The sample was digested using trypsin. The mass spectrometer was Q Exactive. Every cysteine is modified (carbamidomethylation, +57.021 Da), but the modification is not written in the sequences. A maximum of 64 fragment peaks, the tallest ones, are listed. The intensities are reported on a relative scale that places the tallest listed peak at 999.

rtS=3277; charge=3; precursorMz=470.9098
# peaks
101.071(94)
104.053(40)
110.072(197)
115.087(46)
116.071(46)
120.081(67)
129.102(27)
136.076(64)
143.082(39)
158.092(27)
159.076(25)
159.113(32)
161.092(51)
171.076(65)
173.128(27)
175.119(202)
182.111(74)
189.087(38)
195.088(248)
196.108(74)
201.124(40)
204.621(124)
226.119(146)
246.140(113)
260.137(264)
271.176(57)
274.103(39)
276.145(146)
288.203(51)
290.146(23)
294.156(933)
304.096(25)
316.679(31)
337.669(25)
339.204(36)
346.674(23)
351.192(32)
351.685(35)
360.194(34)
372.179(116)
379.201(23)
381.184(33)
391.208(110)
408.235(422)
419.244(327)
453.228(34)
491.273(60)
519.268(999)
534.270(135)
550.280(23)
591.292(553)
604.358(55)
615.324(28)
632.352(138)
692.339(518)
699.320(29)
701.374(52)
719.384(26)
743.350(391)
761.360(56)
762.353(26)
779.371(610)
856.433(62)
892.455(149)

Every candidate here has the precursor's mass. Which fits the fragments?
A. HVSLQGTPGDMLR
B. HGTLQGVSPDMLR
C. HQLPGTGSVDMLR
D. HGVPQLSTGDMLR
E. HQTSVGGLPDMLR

D fits best. Count the b and y ions that match: 5 for A, 5 for B, 4 for C, 19 for D and 4 for E.

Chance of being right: 0.99
Peak labels:
- 175.119: y1+
- 288.203: y2+
- 419.244: y3+
- 534.270: y4+
- 591.292: y5+
- 692.339: y6+
- 346.674: y6++
- 779.371: y7+
- 892.455: y8+
- 195.088: b2+
- 294.156: b3+
- 391.208: b4+
- 196.108: b4++
- 519.268: b5+
- 260.137: b5++
- 632.352: b6+
- 316.679: b6++
- 719.384: b7+
- 360.194: b7++
- 158.092: y1-NH3+
- 271.176: y2-NH3+
- 337.669: y6-H2O++
- 761.360: y7-H2O+
- 381.184: y7-H2O++
- 550.280: y10-H2O++
- 276.145: b3-H2O+
- 615.324: b6-NH3+
- 701.374: b7-H2O+
- 351.192: b7-H2O++
- 351.685: b7-NH3++
- 491.273: a5+
- 604.358: a6+
- 159.076: internal TG
- 161.092: internal ST-CO
- 171.076: internal ST-H2O
- 173.128: internal LS-CO
- 189.087: internal ST
- 201.124: internal LS
- 226.119: internal PQ
- 274.103: internal TGD
- 304.096: internal GDM
- 339.204: internal PQL
- 101.071: immonium Q
- 104.053: immonium M
- 110.072: immonium H